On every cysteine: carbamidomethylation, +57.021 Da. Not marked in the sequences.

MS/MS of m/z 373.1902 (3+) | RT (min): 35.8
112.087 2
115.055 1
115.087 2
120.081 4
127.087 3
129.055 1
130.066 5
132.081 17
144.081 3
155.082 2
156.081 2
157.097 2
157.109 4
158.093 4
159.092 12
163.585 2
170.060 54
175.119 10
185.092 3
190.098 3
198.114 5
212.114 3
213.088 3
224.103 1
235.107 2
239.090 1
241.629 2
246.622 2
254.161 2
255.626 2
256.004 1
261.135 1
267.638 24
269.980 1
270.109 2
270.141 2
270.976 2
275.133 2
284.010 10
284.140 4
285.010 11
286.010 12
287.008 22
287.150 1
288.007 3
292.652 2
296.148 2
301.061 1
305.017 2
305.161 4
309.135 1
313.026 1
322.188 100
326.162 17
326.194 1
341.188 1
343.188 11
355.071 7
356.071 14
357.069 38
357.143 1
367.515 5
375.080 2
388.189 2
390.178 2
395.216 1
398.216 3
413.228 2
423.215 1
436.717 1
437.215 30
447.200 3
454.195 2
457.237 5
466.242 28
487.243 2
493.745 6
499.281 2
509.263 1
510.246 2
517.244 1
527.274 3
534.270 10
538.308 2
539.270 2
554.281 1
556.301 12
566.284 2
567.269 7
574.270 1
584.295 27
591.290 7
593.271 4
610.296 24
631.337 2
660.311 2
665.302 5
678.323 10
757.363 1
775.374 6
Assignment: WRPSGPDFR - 99%
Mods: none
Molecular formula: C51H72N16O13
Error: +2.0 ppm
Bonds covered: 8 of 8
Protein match: Sclerostin (SOST, Q9BQB4)
Organism: Homo sapiens
Residues the ladder does not order: none
Explained peaks:
imm. R-NH3 112.09
imm. F 120.08
GP-CO internal 127.09
GP internal 155.08
PS-CO internal 157.10
y1-H2O 157.11
y1-NH3 158.09
imm. W 159.09
b2-NH3^2 163.59
y1 175.12
PS internal 185.09
b3-NH3^2 212.11
PD internal 213.09
RP internal 254.16
b4-NH3^2 255.63
y4^2 267.64
GPD internal 270.11
b5-NH3^2 284.14
b5^2 292.65
y5^2 296.15
y2-NH3 305.16
y2 322.19
b2-NH3 326.16
b2 343.19
SGPD internal 357.14
precursor-NH3^3 367.52
y7^2 388.19
b7-NH3^2 390.18
RPSG internal 398.22
b3-NH3 423.22
y3 437.22
PSGPD internal 454.20
y8-H2O^2 457.24
y8^2 466.24
a4 499.28
b4-H2O 509.26
b4-NH3 510.25
y4-NH3 517.24
b4 527.27
y4 534.27
a5 556.30
b5-H2O 566.28
b5-NH3 567.27
b5 584.30
y5 591.29
y6-H2O 660.31
y6 678.32
y7-H2O 757.36
y7 775.37

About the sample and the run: This one is from Homo sapiens. Fragmented by HCD.